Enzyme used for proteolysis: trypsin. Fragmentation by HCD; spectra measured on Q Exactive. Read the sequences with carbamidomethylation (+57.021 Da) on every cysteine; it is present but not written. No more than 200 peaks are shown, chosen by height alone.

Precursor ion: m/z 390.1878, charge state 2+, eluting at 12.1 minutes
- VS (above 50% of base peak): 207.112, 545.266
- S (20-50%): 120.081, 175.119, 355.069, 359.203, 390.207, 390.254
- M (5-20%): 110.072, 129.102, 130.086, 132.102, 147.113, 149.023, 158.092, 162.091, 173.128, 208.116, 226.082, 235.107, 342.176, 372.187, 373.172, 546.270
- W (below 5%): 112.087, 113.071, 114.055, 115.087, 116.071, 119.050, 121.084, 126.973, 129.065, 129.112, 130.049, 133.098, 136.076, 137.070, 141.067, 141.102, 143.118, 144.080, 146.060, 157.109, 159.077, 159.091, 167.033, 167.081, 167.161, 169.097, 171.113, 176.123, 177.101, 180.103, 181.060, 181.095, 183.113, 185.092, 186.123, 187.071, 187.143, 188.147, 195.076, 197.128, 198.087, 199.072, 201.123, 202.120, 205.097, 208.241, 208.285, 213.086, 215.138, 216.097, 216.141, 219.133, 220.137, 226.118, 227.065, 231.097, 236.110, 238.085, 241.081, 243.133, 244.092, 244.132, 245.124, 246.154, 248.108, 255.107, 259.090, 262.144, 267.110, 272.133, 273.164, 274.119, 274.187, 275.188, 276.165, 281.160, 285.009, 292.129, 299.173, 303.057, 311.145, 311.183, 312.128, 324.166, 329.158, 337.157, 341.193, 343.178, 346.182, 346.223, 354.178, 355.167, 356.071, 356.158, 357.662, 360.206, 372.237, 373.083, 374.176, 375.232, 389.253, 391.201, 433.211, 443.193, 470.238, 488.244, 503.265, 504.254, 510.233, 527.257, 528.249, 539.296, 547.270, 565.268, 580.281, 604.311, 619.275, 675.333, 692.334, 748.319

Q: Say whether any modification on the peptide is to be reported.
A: No modifications to list.

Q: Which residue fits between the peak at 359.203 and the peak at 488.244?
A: The gap is 129.041, which matches glutamate (E), residue mass 129.043.

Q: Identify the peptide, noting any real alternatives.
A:
* SFGEPSR | 0.98

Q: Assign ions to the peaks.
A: y1 at 175.119, y3 at 359.203, y4 at 488.244, y5 at 545.266, y6 at 692.334, b2 at 235.107, b3 at 292.129, y1-H2O at 157.109, y1-NH3 at 158.092, y2-NH3 at 245.124, y3-H2O at 341.193, y3-NH3 at 342.176, y4-H2O at 470.238, y5-H2O at 527.257, b3-H2O at 274.119, a2 at 207.112, internal GE-CO at 159.077, internal PS-H2O at 167.081, internal FG-CO at 177.101, internal PS at 185.092, internal GE at 187.071, internal FG at 205.097, Imm-R-NH3 at 112.087, Imm-F at 120.081, Imm-R at 129.112, Imm-F isotope at 121.084, y1 isotope at 176.123, a2 isotope at 208.116, b2 isotope at 236.110, y3-NH3 isotope at 343.178, y3 isotope at 360.206, y5 isotope at 546.270, y5 2nd isotope at 547.270

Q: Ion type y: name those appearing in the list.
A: y1, y3, y4, y5 and y6.

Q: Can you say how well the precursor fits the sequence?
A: Calculated m/z 390.1878 implies an error of +0.1 ppm.